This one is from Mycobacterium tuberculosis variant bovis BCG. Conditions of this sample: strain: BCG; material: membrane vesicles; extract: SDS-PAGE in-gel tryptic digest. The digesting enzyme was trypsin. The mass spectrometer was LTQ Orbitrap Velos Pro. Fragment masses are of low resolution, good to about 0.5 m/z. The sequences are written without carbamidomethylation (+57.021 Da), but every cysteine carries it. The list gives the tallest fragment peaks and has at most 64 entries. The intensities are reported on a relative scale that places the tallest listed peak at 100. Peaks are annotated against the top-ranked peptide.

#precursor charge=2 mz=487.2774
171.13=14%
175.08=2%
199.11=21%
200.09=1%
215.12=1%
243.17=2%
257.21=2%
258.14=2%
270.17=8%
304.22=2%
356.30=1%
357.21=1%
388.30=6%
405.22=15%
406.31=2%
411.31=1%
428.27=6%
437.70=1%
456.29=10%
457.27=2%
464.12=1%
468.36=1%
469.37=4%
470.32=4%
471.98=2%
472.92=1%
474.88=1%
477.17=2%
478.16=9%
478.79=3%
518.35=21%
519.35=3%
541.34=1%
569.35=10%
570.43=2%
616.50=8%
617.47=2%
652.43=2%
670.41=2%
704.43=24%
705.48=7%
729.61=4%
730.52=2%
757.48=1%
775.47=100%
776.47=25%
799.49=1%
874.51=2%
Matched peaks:
304.22  y2 +ER
405.22  y3 +T
518.35  y4 +L
704.43  y5 +W
775.47  y6 +A
199.11  b2 +VV
270.17  b3 +A
456.29  b4 +W
569.35  b5 +L
171.13  a2
428.27  a4
478.16  parent-H2O^2
406.31  y3 M+1
457.27  b4 M+1
519.35  y4 M+1
570.43  b5 M+1
705.48  y5 M+1
776.47  y6 M+1
Ranking:
* VVAWLTER: very high
Formula: C45H72N12O12
Mass error: +1.0 ppm
Share of listed intensity explained: 82%
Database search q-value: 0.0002
Precursor neutral mass: 972.540 Da